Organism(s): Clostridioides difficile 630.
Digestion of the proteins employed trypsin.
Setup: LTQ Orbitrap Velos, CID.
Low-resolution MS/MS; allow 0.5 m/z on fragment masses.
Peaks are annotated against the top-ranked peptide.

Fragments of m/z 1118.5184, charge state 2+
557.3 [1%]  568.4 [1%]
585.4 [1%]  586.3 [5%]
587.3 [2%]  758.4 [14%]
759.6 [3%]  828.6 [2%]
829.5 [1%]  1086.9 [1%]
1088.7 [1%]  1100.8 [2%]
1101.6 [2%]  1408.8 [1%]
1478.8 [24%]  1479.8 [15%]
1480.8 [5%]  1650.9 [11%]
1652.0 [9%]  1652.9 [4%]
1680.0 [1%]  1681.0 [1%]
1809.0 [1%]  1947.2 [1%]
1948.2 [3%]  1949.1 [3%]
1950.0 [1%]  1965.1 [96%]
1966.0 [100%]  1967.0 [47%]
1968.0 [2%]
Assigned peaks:
ion	m/z
y5	586.3
y5 iso1	587.3
y7	758.4
y7 iso1	759.6
b8	828.6
b10	1088.7
b14	1478.8
b14 iso1	1479.8
b16	1650.9
b16 iso1	1652.0
b19-NH3	1948.2
b19-NH3 iso1	1949.1
b19	1965.1
b19 iso1	1966.0
Likeliest peptide: RAAEETGLPYAGFDGDQADPR, probability 90%
Modifications: none; Chemical formula: C95H142N28O35; Share of listed intensity explained: 80%; Cleavages seen: 5 of 20; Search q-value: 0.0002